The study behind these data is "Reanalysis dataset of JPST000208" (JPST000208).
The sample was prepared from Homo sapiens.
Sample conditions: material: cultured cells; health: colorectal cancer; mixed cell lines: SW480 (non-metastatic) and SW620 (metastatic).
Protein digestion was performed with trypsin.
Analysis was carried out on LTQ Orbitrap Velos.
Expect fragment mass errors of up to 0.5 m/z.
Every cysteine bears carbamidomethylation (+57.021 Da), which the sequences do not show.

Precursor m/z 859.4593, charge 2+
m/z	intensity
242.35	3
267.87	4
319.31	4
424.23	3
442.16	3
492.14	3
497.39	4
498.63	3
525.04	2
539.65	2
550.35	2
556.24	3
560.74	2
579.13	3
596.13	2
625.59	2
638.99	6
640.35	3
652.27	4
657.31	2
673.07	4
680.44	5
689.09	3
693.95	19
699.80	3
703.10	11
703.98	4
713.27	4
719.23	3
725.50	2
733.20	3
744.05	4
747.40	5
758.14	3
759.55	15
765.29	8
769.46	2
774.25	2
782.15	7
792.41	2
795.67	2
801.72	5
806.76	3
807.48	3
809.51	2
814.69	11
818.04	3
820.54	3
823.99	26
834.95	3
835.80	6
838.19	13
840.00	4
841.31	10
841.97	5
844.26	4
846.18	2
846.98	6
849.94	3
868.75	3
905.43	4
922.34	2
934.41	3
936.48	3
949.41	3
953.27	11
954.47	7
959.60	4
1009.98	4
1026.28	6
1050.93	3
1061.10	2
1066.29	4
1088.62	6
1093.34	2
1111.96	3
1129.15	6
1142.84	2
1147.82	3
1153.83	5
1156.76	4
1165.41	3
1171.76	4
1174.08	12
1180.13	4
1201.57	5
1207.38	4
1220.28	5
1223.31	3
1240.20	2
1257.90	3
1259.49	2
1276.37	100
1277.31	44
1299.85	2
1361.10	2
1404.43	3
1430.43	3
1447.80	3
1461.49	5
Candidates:
1. VTLKPILDEICDSSK (secure, 99%)
Modified residues: only the fixed ones
Error: +4.2 ppm
Intensity explained: 43%
Bonds covered: 7 of 14
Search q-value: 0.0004
Protein's organism: Homo sapiens
Neutral mass: 1716.904 Da
Peak labels: y11 at 1276.37; y11 iso1 at 1277.31; y12-H2O 2+ at 693.95; y13 2+ at 759.55; y7 at 838.19; y8 at 953.27; y12 2+ at 703.10; b7 at 765.29; y8 iso1 at 954.47; b7-H2O at 747.40; y9 at 1066.29; b6 at 652.27; b4-H2O at 424.23; b4 at 442.16; y5 at 596.13